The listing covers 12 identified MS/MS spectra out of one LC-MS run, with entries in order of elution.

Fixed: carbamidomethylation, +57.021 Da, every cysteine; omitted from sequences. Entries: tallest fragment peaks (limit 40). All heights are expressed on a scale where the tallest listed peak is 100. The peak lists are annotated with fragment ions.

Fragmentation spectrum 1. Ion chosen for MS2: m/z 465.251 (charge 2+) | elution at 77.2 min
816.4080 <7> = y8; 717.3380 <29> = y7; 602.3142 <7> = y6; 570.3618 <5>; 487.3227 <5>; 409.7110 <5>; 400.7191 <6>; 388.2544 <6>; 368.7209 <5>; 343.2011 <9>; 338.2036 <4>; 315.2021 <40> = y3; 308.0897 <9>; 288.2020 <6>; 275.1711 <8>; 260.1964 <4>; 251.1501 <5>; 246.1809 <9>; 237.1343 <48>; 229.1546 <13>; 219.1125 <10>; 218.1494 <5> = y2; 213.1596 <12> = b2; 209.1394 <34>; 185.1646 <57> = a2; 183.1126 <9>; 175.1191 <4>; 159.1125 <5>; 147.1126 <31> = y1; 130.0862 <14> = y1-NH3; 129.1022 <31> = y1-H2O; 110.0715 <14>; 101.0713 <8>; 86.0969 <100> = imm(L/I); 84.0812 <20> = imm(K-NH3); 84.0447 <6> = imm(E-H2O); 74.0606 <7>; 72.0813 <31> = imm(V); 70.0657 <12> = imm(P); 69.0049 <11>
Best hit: IVDASEPAK 99%
Calculated monoisotopic mass: 928.4866 Da; Bond coverage: 6 of 8; From protein: Apolipoprotein Da, duplicate 2 isoform X1 (apoda.2, A0AC58GAP7); Position in protein: 94-102; Neutral mass: 928.487 Da

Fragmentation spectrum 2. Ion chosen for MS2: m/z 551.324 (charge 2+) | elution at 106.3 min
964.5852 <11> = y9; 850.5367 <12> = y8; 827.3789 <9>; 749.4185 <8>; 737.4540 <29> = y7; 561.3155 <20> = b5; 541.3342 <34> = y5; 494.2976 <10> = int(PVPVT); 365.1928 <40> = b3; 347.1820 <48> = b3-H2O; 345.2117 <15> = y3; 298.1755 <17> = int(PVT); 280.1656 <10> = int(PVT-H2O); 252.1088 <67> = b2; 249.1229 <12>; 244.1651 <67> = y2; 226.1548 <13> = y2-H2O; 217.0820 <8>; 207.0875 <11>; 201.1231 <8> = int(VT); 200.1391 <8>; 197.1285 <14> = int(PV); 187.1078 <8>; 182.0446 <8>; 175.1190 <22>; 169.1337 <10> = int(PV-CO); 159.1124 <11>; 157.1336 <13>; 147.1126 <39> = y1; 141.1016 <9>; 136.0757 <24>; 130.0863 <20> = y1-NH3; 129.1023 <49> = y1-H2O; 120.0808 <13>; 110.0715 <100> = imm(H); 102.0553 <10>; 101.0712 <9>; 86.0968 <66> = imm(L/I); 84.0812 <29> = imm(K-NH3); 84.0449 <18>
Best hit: HNIPVPVTPK 99%
Calculated monoisotopic mass: 1100.6342 Da; Bond coverage: 7 of 9; From protein: Argininosuccinate synthase (ass1, Q66I24); Position in protein: 166-175; Neutral mass: 1100.633 Da

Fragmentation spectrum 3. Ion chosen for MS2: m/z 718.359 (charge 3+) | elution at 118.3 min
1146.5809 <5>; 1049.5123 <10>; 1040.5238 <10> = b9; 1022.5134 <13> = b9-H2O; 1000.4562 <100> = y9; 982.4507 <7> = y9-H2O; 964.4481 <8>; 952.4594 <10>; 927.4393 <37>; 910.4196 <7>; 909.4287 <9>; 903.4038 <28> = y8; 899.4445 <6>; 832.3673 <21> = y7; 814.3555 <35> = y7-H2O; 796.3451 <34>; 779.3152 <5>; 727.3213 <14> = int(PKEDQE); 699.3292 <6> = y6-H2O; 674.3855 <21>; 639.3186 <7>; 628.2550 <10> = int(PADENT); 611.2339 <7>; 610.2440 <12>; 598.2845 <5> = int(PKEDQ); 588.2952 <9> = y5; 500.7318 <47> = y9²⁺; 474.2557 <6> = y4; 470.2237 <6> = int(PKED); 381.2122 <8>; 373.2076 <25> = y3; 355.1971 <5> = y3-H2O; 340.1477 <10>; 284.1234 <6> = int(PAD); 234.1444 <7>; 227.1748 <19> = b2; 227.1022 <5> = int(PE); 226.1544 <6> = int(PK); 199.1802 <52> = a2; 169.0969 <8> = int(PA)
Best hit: LIPKEDQESLPADENTPEK 90%
Calculated monoisotopic mass: 2152.0536 Da; Bond coverage: 8 of 18; From protein: Recoverin (rcvrn2, Q6PC38); Position in protein: 132-150; Neutral mass: 2152.055 Da

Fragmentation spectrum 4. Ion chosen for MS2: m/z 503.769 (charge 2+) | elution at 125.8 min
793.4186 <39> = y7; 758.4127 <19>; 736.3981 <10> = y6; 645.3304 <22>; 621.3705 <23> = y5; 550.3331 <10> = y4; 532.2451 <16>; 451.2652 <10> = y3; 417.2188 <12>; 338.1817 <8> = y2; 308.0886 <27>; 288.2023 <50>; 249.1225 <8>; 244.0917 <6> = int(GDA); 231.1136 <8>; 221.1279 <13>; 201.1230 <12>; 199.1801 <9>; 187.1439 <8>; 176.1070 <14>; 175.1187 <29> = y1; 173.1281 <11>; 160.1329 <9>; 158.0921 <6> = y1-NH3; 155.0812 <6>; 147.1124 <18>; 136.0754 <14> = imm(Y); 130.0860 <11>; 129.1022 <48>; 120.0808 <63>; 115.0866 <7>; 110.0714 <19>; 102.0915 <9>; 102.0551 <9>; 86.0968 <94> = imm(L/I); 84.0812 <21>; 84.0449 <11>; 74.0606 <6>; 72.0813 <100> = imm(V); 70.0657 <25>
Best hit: GGVGDAVLYR 99%
Calculated monoisotopic mass: 1005.5243 Da; Bond coverage: 7 of 9; From protein: Cytochrome c oxidase subunit 7A2, mitochondrial (cox7a2b, A0A2R8Q5H6); Position in protein: 47-56; Neutral mass: 1005.523 Da

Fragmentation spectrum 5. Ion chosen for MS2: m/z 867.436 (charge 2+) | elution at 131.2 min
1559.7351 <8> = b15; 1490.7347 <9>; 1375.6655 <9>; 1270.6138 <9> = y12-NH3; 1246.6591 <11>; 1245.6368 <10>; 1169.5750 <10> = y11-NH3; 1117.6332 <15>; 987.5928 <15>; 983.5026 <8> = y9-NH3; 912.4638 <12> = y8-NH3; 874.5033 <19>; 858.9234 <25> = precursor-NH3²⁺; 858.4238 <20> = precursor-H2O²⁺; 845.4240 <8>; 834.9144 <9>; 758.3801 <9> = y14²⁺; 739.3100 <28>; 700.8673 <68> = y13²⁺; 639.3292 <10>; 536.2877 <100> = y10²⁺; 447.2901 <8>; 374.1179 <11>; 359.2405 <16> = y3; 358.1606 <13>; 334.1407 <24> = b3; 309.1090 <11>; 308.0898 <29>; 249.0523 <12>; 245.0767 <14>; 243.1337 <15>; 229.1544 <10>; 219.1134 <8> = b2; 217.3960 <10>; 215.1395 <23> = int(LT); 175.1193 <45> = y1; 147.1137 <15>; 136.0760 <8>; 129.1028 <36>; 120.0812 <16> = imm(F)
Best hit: FADLTDAANRNGEALR 90%
Calculated monoisotopic mass: 1732.8493 Da; Bond coverage: 5 of 15; From protein: Glial fibrillary acidic protein (gfap, Q58EE9); Position in protein: 273-288; Neutral mass: 1732.857 Da

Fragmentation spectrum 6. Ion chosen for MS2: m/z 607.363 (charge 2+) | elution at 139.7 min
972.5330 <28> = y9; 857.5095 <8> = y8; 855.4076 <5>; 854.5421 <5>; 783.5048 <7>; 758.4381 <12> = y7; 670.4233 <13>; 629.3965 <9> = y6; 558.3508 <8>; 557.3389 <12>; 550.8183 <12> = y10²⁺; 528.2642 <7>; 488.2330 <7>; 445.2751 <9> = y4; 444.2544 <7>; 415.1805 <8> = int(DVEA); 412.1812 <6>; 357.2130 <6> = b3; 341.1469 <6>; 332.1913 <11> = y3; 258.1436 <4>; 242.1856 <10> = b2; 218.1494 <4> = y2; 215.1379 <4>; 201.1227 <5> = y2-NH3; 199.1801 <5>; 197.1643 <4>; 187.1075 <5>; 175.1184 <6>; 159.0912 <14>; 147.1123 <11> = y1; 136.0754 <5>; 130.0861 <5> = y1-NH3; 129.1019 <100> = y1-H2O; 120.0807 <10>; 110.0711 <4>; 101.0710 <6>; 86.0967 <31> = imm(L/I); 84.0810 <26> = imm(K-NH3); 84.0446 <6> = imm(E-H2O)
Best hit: LKDVEALLNAK 99%
Calculated monoisotopic mass: 1212.7078 Da; Bond coverage: 9 of 10; From protein: Lamin-B1 isoform X1 (lmnb1, A0AC58GIK1); Position in protein: 136-146; Neutral mass: 1212.711 Da

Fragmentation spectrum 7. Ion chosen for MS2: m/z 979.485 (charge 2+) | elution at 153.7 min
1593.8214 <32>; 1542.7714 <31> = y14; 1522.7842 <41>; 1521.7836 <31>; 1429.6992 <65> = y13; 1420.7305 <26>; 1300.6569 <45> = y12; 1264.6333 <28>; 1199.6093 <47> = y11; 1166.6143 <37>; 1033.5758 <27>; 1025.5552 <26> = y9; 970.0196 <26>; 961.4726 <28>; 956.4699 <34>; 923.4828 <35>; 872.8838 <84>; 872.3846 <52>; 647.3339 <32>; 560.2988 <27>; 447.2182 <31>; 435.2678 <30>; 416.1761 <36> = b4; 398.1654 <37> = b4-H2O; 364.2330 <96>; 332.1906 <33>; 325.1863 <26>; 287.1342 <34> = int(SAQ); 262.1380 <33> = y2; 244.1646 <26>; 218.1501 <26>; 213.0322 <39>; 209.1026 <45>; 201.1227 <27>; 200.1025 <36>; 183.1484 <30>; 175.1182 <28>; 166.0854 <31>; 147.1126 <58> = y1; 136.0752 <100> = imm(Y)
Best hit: ESAQIETSSSYTSLVIDK 90%
Calculated monoisotopic mass: 1956.9528 Da; Bond coverage: 7 of 17; From protein: Titin isoform X1 (ttn.1, A0AC58GHJ4); Position in protein: 17329-17346; Neutral mass: 1956.955 Da
Further peaks fit a co-eluting peptide: ILHATGVNGGIYLSIDNAK (2+, m/z 978.53): 218.15: y2; 332.19: y3; 364.23: b3; 435.27: b4; 447.22: y4; 560.30: y5; 647.33: y6; 923.48: y8; 1033.58: b11; 1420.73: y14; 1521.78: y15

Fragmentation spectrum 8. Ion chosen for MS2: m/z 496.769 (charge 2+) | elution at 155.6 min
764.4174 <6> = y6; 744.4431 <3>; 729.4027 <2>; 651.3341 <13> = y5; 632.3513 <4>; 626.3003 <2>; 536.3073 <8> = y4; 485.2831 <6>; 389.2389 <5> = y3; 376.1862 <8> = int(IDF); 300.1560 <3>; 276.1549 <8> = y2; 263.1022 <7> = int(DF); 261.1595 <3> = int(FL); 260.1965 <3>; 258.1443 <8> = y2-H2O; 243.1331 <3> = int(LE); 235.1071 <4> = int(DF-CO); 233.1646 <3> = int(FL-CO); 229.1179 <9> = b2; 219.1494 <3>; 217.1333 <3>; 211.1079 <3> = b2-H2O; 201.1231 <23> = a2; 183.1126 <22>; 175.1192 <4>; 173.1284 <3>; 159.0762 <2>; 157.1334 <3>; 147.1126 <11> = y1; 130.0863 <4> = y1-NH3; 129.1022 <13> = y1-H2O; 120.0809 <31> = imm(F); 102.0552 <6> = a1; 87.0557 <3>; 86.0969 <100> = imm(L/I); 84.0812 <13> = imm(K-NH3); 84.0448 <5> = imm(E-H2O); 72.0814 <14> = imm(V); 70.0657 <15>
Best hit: EVIDFLEK 99%
Calculated monoisotopic mass: 991.5226 Da; Bond coverage: 6 of 7; Neutral mass: 991.523 Da

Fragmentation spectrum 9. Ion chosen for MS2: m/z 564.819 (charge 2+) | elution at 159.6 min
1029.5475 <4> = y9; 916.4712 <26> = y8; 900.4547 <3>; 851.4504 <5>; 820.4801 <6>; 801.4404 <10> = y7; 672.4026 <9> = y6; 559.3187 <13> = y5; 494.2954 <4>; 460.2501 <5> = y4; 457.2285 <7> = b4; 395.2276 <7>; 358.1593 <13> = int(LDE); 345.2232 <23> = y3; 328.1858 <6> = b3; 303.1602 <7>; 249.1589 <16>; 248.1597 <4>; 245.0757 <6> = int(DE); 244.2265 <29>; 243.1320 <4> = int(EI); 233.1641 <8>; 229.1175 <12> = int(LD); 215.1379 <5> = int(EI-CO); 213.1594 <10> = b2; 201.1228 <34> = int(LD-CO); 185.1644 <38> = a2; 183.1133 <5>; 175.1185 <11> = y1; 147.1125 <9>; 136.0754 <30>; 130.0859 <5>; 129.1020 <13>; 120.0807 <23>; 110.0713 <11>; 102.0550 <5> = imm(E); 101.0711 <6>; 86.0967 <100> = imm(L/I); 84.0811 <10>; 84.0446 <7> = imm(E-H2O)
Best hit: VLDEIVDGLR 99%
Calculated monoisotopic mass: 1127.6186 Da; Bond coverage: 8 of 9; From protein: Phenylalanine-4-hydroxylase (pah, Q6PHI7); Position in protein: 88-97; Neutral mass: 1127.623 Da

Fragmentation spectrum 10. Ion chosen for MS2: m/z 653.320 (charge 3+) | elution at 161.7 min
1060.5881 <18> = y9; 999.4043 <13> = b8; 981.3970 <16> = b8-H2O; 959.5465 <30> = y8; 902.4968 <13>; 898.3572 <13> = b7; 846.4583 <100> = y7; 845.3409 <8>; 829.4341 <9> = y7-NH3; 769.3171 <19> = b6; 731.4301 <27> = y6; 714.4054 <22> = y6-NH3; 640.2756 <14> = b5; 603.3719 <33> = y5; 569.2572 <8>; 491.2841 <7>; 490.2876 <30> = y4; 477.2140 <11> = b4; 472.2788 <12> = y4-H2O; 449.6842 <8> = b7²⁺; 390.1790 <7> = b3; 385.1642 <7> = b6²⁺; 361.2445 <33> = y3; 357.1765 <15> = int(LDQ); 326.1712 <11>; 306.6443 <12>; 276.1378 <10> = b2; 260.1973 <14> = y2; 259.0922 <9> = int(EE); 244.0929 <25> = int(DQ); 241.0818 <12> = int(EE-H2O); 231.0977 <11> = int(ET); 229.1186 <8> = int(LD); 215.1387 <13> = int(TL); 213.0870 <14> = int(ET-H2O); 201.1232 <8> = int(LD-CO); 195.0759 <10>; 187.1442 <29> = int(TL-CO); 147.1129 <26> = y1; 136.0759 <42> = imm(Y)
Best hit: M[Oxidation]KNSYEETLDQLETLK 99%
Calculated monoisotopic mass: 1956.9350 Da; Bond coverage: 14 of 15; Neutral mass: 1956.938 Da

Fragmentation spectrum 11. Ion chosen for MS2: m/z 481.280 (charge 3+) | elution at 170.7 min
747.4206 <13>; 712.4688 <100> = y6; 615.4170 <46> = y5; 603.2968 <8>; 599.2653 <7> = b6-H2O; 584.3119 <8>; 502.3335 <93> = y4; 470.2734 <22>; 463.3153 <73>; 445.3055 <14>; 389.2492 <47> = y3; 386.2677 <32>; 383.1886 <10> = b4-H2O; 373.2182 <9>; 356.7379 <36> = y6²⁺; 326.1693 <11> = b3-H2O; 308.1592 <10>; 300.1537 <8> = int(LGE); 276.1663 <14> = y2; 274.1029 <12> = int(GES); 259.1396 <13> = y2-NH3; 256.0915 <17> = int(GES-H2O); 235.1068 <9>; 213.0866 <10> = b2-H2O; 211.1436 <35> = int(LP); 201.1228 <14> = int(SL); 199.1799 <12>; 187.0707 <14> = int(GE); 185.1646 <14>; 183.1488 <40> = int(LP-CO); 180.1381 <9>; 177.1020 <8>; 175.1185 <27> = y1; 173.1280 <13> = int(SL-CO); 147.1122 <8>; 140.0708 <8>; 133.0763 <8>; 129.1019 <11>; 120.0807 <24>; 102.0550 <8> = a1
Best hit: ETLGESLPLIITR 99%
Calculated monoisotopic mass: 1440.8188 Da; Bond coverage: 6 of 12; From protein: Heterochromatin protein 1-binding protein 3 (hp1bp3, A0A8M1NV21); Position in protein: 225-237; Neutral mass: 1440.818 Da

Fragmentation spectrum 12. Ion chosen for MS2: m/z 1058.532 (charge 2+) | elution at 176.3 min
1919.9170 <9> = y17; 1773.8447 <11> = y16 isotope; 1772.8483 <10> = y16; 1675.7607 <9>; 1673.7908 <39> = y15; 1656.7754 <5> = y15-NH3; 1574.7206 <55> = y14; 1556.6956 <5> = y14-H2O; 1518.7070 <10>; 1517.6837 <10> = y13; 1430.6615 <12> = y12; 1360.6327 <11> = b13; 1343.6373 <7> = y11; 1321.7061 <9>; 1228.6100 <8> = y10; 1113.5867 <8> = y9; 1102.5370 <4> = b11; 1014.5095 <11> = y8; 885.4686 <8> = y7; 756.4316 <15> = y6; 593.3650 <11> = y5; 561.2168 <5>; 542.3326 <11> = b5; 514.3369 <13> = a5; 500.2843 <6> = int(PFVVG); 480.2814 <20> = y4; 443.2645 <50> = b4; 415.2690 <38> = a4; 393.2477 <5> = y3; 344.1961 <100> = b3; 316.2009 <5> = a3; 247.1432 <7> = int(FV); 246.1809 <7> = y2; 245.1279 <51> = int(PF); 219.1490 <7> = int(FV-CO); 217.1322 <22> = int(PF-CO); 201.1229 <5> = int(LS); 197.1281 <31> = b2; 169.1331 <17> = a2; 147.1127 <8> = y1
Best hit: VPFVVGSSDDVEEYLSFVK 99%
Calculated monoisotopic mass: 2115.0412 Da; Bond coverage: 17 of 18; From protein: Fructose-1,6-bisphosphatase isozyme 2 (fbp2, Q68EJ6); Position in protein: 316-334; Neutral mass: 2115.049 Da

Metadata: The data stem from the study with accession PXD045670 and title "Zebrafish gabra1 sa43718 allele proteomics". Taxonomy: Danio rerio. Experimental condition: material: whole brain homogenate. Cleavage enzyme: trypsin. Mass spectrometer used: Q Exactive.